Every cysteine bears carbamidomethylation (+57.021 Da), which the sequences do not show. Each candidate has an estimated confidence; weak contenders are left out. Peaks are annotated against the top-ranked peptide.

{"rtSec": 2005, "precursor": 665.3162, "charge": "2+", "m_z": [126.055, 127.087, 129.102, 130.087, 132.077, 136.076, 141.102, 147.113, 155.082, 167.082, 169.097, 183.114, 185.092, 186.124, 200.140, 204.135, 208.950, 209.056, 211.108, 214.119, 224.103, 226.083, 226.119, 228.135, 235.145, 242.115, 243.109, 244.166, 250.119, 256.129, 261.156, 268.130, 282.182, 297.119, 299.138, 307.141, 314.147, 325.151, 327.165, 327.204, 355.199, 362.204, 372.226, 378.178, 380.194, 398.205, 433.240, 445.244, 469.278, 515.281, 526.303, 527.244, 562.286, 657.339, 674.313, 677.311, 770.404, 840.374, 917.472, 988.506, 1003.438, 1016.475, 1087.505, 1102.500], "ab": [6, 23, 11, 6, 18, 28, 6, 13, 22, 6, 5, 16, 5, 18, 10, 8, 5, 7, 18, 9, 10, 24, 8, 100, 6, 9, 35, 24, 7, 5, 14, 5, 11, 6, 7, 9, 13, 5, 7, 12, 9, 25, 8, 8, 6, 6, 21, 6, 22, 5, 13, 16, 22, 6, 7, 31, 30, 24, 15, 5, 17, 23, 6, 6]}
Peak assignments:
243.109  b2
226.083  b2-NH3
1016.475  y9
469.278  y4
526.303  y5
314.147  b3
147.113  y1
129.102  y1-H2O
355.199  y3-NH3
372.226  y3
297.119  b3-NH3
657.339  y6
130.087  y1-NH3
1087.505  y10
380.194  internal GPPQ
ID: NQAPMMMGPPQK
P(correct): 99%
Formula: C55H92N16O16S3
Calculated monoisotopic mass: 1328.6039 Da
Bond coverage: 7 of 11
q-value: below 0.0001
Organism: Felis catus
Measured neutral mass: 1328.618 Da

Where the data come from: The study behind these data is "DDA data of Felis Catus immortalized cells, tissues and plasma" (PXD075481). This sample is of Felis catus origin. The sample: material: brain tissue; health: healthy. Proteins were subjected to digestion with trypsin. The spectra come from Q Exactive HF, and fragmentation was by HCD.